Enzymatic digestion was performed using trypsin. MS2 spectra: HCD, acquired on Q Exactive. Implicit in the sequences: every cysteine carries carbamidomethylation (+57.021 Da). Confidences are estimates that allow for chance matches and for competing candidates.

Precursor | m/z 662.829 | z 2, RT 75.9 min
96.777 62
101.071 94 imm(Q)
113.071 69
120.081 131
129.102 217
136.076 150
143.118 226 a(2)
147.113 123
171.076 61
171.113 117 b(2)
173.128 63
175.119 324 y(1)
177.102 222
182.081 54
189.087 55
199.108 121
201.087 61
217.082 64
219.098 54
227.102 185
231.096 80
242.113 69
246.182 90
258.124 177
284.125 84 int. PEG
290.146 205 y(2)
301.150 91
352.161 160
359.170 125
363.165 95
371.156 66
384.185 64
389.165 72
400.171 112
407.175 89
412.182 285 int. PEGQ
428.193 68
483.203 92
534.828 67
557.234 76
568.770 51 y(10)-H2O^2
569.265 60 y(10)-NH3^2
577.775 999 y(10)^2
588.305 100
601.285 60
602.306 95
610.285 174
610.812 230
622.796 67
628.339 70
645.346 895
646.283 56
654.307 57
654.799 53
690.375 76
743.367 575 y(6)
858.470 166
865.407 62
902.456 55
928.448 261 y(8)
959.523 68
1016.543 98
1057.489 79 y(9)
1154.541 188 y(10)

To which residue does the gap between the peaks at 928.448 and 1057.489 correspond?
Spacing 129.041 -> glutamate (E), residue mass 129.043.

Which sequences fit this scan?
  AVPEGQPQIDDR, 99%

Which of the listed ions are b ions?
b2.

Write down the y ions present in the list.
y1, y2, y6, y8, y9 and y10.